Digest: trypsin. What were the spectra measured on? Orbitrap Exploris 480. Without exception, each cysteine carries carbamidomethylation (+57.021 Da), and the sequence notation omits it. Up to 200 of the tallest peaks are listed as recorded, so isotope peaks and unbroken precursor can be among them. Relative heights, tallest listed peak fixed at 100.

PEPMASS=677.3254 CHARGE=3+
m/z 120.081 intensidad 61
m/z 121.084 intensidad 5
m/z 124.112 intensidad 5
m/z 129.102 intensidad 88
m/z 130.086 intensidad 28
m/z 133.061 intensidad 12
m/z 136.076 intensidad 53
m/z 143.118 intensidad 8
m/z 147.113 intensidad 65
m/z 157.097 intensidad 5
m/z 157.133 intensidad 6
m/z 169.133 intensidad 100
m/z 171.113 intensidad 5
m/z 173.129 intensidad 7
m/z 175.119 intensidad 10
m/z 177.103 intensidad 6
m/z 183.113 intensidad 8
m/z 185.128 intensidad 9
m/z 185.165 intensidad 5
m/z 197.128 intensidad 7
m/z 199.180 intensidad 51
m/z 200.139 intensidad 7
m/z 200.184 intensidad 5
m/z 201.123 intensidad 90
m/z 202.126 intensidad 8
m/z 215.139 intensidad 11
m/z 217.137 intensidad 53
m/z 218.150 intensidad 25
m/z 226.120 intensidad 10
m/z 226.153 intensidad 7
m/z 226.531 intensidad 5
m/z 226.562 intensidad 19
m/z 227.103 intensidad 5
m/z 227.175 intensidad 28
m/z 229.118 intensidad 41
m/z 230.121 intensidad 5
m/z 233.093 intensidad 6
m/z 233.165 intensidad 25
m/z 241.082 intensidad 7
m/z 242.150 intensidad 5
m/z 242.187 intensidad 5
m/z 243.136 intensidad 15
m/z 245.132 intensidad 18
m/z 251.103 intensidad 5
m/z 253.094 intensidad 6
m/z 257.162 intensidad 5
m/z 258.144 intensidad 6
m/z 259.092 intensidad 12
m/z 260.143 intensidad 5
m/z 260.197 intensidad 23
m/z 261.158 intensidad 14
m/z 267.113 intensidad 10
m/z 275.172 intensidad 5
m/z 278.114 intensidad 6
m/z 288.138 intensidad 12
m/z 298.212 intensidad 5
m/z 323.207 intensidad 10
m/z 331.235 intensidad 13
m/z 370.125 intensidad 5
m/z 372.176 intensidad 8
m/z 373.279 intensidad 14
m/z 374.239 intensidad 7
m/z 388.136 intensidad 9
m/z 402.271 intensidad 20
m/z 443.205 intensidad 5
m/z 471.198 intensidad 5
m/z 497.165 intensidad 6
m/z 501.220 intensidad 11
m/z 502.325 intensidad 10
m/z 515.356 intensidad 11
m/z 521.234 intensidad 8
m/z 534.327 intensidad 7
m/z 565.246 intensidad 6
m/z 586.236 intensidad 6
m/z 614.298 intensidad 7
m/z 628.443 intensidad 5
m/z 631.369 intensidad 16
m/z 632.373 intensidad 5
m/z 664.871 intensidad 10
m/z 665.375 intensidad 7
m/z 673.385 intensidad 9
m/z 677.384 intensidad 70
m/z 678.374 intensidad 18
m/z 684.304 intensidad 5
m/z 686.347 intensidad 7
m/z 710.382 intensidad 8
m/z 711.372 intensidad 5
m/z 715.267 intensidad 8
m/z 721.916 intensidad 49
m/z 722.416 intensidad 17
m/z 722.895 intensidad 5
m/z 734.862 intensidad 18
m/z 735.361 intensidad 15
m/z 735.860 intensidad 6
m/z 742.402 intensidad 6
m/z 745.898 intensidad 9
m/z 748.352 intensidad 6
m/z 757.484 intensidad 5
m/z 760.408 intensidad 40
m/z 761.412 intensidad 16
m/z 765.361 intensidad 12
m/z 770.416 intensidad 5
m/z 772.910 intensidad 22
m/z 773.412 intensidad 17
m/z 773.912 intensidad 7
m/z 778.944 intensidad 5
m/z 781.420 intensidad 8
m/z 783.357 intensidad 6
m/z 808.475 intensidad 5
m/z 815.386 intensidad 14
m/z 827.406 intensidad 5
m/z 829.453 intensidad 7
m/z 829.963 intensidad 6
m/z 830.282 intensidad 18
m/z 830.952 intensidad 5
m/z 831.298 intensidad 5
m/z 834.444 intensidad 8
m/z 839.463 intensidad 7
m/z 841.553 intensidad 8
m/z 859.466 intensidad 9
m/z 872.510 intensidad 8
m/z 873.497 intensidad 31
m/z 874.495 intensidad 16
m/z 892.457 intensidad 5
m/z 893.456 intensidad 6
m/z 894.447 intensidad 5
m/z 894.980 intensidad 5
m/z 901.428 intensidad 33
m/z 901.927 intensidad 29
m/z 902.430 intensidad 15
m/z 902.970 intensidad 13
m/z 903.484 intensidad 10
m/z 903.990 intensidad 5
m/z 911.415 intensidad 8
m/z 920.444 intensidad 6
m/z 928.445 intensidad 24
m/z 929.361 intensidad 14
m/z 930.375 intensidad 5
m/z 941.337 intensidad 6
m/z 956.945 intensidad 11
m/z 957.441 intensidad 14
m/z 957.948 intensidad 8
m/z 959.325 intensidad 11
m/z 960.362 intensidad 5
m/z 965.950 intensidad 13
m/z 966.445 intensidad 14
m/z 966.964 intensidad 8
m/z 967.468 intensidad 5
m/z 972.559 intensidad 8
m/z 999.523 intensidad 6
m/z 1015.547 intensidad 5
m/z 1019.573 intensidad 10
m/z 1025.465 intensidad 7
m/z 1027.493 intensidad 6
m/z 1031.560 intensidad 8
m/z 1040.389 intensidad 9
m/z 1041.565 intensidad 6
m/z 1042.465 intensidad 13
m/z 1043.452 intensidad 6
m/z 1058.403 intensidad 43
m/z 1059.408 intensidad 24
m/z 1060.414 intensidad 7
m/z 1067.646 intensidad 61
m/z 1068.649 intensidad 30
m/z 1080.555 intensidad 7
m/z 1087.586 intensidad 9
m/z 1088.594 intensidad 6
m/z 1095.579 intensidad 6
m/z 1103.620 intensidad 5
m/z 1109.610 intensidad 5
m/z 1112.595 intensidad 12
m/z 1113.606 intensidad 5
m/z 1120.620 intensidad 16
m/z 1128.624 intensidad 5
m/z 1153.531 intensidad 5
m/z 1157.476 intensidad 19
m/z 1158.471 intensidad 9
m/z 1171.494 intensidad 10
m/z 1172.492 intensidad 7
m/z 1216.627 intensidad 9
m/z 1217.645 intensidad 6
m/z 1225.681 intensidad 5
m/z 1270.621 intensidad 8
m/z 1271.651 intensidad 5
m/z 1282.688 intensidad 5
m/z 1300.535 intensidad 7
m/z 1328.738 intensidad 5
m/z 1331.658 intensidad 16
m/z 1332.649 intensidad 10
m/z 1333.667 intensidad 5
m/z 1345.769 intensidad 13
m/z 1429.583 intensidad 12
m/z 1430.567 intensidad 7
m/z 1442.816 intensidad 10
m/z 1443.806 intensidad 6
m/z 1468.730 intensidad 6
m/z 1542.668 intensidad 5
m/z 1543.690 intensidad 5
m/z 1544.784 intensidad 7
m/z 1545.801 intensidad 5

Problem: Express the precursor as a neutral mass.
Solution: Take the m/z, subtract 1.00728, multiply what remains by 3, and you get 2028.954 Da.

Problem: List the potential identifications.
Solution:
* VEGFEHDEDVLEEELLK (prob. 99%)

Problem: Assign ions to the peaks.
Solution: immonium F at 120.081 | immonium F iso1 at 121.084 | y_1-H2O at 129.102 | y_1-NH3 at 130.086 | y_1 at 147.113 | a_2 at 201.123 | a_2 iso1 at 202.126 | b_2 at 229.118 | b_2 iso1 at 230.121 | y_2-H2O at 242.187 | a_3 at 258.144 | y_2 at 260.197 | int EEE-H2O at 370.125 | int LEE at 372.176 | y_3 at 373.279 | int EEE at 388.136 | int GFEH at 471.198 | int HDED at 497.165 | int LEEE at 501.220 | y_4 at 502.325 | y_5 at 631.369 | y_5 iso1 at 632.373 | y_12++ at 734.862 | y_12++ iso1 at 735.361 | y_12++ iso2 at 735.860 | y_6-H2O at 742.402 | y_6 at 760.408 | y_6 iso1 at 761.412 | y_7 at 873.497 | y_7 iso1 at 874.495 | y_15++ at 901.428 | y_15++ iso1 at 901.927 | y_15++ iso2 at 902.430 | y_16-H2O++ at 956.945 | y_16-NH3++ at 957.441 | y_16-NH3++ iso1 at 957.948 | y_16++ at 965.950 | y_16++ iso1 at 966.445 | y_8 at 972.559 | b_9-H2O at 1040.389 | b_9 at 1058.403 | b_9 iso1 at 1059.408 | b_9 iso2 at 1060.414 | y_9 at 1087.586 | y_9 iso1 at 1088.594 | b_10 at 1157.476 | b_10 iso1 at 1158.471 | y_10 at 1216.627 | y_11 at 1331.658 | y_12 at 1468.730

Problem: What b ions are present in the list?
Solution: b2, b9 and b10.

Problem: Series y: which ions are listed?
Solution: y1, y2, y3, y4, y5, y6, y7, y8, y9, y10, y11, y12, y15 and y16.

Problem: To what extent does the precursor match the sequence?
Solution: The computed m/z is 677.3249; the error is therefore +0.8 ppm.